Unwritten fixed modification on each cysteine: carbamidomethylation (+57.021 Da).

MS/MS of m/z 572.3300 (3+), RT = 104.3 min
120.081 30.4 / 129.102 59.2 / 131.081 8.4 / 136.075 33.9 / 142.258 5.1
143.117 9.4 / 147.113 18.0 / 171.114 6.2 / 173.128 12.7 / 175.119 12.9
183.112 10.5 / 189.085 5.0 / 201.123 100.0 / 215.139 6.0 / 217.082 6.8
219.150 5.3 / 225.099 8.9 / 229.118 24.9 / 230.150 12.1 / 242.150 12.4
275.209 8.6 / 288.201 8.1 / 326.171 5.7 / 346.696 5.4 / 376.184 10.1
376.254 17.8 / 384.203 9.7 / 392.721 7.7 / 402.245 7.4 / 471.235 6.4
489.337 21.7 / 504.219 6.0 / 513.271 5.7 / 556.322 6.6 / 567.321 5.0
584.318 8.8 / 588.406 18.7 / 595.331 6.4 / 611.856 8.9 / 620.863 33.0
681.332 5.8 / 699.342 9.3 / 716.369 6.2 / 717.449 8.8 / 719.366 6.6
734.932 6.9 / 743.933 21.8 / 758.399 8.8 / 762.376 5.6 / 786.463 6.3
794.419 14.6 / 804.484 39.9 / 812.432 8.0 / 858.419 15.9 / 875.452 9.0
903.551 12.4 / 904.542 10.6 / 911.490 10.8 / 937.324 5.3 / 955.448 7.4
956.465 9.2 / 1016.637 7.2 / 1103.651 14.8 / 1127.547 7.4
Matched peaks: y1 (147.113), y2 (275.209), y3 (376.254), y4 (489.337), y5 (588.406), y6 (717.449), y7 (804.484), y8 (903.551), y9 (1016.637), y10 (1103.651), y11++ (620.863), y13++ (743.933), b2 (229.118), b3 (376.184), b6 (699.342), b7 (812.432), b8 (911.490), y1-H2O (129.102), y7-H2O (786.463), y11-H2O++ (611.856), y13-H2O++ (734.932), b6-H2O (681.332), b7-H2O (794.419), a2 (201.123), int. SE-CO (189.085), int. IT (215.139), int. SE (217.082), int. HS (225.099), int. TK (230.150), int. FVH (384.203), int. FVHS (471.235), immonium F (120.081)
Possible sequences:
* DLFVHSIVSEVITKK: almost certain
PTMs: none | Chemical formula: C79H131N19O23 | Matched intensity: 67% | Bond coverage: 13 of 14 | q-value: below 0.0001 | Source protein: Probable septum site-determining protein MinC (minC, A0ABM5LZM9) | Location: 80-94 | Precursor neutral mass: 1713.968 Da

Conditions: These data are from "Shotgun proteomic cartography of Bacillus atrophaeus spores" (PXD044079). Species: Bacillus atrophaeus ATCC 9372. Conditions of this sample: strain: ATCC 9372; material: spores; extract: SDS-PAGE single band, trypsin digest. Digest: trypsin. The instrument used was Q Exactive HF.